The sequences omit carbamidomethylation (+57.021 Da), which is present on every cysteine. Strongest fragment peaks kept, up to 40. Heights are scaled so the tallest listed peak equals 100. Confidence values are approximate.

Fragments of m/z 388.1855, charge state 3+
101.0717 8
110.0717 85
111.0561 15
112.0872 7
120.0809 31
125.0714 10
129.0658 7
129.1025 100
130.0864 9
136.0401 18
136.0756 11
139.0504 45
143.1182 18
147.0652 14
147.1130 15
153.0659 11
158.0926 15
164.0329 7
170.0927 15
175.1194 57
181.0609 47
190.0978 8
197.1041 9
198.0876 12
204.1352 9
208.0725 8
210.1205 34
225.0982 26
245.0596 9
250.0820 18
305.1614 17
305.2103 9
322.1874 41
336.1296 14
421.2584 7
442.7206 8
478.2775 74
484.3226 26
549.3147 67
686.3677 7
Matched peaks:
mz,ion
175.1194,y1
322.1874,y2
421.2584,y3
478.2775,y4
549.3147,y5
686.3677,y6
158.0926,y1-NH3
305.1614,y2-NH3
442.7206,y8-NH3++
198.0876,b2-CH4SO
245.0596,b2-NH3
129.0658,internal AG
197.1041,internal SH-CO
225.0982,internal SH
101.0717,immonium Q
110.0717,immonium H
112.0872,immonium R-NH3
120.0809,immonium F
What it could be:
1. NM[Oxidation]QSHAGVFR	near certain
Molecular formula: C48H75N17O15S; Calculated mass: 1161.5349 Da; Matched intensity: 51%; Cleavages seen: 6 of 9; Protein match: Succinate dehydrogenase flavoprotein subunit (sdhA, Q0K8F9); Location: 470-479; Measured neutral mass: 1161.535 Da; Order taken from the database: N1-S4

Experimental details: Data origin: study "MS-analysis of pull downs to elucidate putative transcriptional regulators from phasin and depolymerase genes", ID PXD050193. Species sampled: Cupriavidus necator H16. The sample: strain: Re2058/pCB113 (derived from H16); material: promoter pull-down eluate from crude protein extract; medium: mineral salts medium with canola oil and urea; treatment: promoter DNA pull-down. The digest was prepared with trypsin. Recorded on Q Exactive HF. Processing: isotope clusters collapsed and converted to charge 1; other peaks left as measured.